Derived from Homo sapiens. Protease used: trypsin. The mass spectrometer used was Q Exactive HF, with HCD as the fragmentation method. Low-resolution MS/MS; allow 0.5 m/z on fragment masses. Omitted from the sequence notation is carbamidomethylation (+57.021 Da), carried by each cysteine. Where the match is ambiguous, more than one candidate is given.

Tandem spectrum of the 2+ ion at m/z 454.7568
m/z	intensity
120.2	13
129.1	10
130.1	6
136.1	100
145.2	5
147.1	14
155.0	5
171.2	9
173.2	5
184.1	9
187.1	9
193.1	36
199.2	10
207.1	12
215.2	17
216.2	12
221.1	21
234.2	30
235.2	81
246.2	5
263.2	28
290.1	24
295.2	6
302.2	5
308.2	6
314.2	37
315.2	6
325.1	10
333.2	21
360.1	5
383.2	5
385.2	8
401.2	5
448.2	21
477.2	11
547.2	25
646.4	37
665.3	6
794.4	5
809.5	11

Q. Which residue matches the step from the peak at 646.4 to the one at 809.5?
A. A gap of 163.1 fits tyrosine (Y), residue mass 163.1.

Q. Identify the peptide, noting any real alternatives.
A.
- VYVVDVSK | near certain

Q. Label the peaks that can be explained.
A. y1-H2O 129.1, immonium Y 136.1, y1 147.1, y2 234.2, a2 235.2, b2-NH3 246.2, b2 263.2, y3 333.2, y4 448.2, y5 547.2, y6 646.4, y7 809.5